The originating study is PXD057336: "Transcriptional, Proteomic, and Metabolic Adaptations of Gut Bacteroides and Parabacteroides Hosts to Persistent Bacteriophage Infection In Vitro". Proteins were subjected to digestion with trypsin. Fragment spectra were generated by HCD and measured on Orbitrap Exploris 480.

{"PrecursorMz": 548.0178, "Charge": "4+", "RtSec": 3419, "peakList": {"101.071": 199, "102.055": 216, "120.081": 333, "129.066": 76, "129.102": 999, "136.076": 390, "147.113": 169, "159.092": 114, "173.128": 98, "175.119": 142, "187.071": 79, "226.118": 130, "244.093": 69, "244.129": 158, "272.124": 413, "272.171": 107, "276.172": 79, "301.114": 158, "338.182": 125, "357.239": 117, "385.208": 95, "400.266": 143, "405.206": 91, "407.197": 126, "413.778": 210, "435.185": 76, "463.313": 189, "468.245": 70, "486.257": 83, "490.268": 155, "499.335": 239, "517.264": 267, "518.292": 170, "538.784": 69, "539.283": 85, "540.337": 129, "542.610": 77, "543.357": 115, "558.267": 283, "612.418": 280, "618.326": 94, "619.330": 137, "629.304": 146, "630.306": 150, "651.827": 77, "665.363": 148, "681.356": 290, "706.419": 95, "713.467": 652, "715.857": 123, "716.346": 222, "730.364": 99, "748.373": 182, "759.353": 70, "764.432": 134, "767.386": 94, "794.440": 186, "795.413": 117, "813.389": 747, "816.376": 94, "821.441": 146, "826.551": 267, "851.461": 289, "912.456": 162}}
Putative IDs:
1. LKDDTGEGADFKVPSAGYYR - 99%
Precursor mass error: -0.7 ppm | Cleavages seen: 10 of 19 | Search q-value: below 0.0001 | Stretches of unproven order: L1-G6, D10-K12, P14-S15, G17-Y18
Annotated peaks:
ion	m/z
y7	813.39
imm. Y	136.08
imm. F	120.08
y4	558.27
imm. E	102.06
y8	912.46
internal-DFKV	490.27
b6	630.31
y5	629.30
y1	175.12
y7++	407.20
y2	338.18
y13++	715.86
b8	816.38
y11++	651.83
b7	759.35
internal-GEG	244.09